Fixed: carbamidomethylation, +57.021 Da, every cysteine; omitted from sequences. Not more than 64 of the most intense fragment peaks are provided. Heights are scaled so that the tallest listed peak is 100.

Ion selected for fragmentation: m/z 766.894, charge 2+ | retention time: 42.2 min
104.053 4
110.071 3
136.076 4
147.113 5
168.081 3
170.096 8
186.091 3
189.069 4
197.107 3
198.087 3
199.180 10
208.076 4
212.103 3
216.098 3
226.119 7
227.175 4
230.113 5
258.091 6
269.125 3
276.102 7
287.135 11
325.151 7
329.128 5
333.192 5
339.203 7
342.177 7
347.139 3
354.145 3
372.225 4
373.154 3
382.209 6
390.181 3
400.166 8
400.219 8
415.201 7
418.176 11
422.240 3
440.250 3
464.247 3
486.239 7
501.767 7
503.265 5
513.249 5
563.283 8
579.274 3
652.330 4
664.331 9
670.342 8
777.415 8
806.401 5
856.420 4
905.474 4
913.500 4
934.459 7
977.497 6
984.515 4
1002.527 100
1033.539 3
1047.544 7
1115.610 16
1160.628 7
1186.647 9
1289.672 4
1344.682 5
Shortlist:
- MGSAALPQLTTEWK: secure
Mods: none
Chemical formula: C68H109N17O21S
Explained intensity: 63%
Cleavages seen: 11 of 13
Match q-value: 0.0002
Precursor neutral mass: 1531.773 Da
Termini: one end was not made by the enzyme
Residues whose order the peaks leave open: M1-G2, T11-E12
Annotated peaks: immonium M 104.053; y1 147.113; b2 189.069; internal-GSA-H2O 198.087; internal-SAA-H2O 212.103; internal-GSA 216.098; internal-PQ 226.119; internal-SAA 230.113; b3-H2O 258.091; b3 276.102; internal-GSAA 287.135; b4-H2O 329.128; y2 333.192; internal-LPQ 339.203; b4 347.139; a5 390.181; b5-H2O 400.166; b5 418.176; internal-PQLT 440.250; y8 2+ 501.767; b6-H2O 513.249; y4 563.283; y5 664.331; internal-PQLTTE 670.342; y6 777.415; y7 905.474; y8-H2O 984.515; y8 1002.527; y9 1115.610; y10 1186.647

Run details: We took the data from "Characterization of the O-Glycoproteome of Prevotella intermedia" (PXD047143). Organism of origin: Prevotella intermedia ATCC 25611 = DSM 20706. Conditions of this sample: strain: ATCC 25611. The protease used was trypsin. Data were collected on Orbitrap Fusion Lumos.